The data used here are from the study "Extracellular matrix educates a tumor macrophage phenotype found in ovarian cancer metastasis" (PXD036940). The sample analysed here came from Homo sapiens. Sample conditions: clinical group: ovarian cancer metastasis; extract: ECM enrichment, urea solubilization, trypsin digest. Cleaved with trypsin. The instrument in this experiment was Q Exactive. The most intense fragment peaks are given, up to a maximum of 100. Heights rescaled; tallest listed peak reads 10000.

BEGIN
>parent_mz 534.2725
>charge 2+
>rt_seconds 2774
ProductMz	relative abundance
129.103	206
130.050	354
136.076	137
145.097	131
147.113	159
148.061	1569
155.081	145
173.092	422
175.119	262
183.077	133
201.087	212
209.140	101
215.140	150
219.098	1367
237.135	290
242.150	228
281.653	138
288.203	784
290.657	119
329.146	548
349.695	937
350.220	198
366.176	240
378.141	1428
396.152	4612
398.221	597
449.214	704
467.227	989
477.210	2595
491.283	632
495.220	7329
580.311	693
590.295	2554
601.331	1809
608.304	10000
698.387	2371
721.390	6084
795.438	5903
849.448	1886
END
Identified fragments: 148.061 [y1 +E] | 219.098 [y2 +A] | 396.152 [b3 +EEH] | 495.220 [b4 +V] | 608.304 [b5 +I] | 721.390 [b6 +I] | 849.448 [b7 +Q] | 130.050 [y1-18] | 201.087 [y2-18] | 329.146 [y3-18] | 378.141 [b3-18] | 477.210 [b4-18] | 590.295 [b5-18] | 467.227 [a4] | 580.311 [a5] | 209.140 [internal-HV-28] | 237.135 [internal-HV] | 242.150 [internal-IQ] | 350.220 [internal-HVI] | 366.176 [internal-EHV]
Candidates:
  EEHVIIQAE	99%
Modified residues: none | Molecular formula: C46H74N12O17 | Intensity explained: 73% | Bonds covered: 6 of 8 | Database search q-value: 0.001 | Specificity: one end was not made by the enzyme | Order not shown by the fragments: E1-H3